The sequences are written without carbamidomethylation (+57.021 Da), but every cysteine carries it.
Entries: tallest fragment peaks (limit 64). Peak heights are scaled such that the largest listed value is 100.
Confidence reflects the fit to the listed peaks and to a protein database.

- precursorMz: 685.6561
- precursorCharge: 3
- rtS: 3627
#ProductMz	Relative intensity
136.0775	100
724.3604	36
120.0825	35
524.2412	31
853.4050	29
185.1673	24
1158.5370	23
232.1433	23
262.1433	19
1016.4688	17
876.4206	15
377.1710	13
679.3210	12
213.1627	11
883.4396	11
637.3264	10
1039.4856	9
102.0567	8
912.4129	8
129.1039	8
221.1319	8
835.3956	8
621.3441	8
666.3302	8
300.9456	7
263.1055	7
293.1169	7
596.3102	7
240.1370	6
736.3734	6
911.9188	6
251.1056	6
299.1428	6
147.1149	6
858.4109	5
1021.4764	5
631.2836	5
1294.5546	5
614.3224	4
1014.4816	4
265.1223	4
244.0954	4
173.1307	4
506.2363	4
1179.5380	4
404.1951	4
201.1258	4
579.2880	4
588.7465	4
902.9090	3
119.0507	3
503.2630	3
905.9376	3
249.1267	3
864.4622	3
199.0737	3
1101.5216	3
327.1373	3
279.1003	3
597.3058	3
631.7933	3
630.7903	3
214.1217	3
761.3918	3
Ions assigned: {"a1": 102.06, "imm(F)": 120.08, "y1-H2O": 129.10, "imm(Y)": 136.08, "y1": 147.11, "int SI-CO": 173.13, "int SI": 201.13, "b2-H2O": 240.14, "int EN": 244.10, "int DY-CO": 251.11, "y2": 262.14, "int FD": 263.11, "int YE-CO": 265.12, "int DY": 279.10, "int YE": 293.12, "int YY-CO": 299.14, "int YY": 327.14, "y3": 377.17, "y4": 524.24, "b5-H2O": 596.31, "b5": 614.32, "y5": 637.33, "y6": 724.36, "b6": 761.39, "y7-H2O": 835.40, "y7": 853.41, "b7-H2O": 858.41, "b7": 876.42, "y8": 1016.47, "b8-H2O": 1021.48, "b8": 1039.49, "y9": 1179.54, "y10": 1294.55}
Best candidate: EKENLFDYYESIFDDK
Assignment confidence: 99%
PTMs: none; Chemical formula: C94H131N19O33; Monoisotopic mass: 2053.9157 Da; Share of listed intensity explained: 66%; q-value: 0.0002; Source protein: Pitrilysin family protein (RAK27_06505, A0AAW9K1V1); Location: 133-148; Protein's organism: Carnobacterium maltaromaticum; Neutral mass: 2053.946 Da

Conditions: Sample details: material: bacterial cells; medium: meat simulation medium; time: exponential growth phase. Proteins were subjected to digestion with trypsin. The instrument was Q Exactive HF-X, and the fragmentation method was HCD.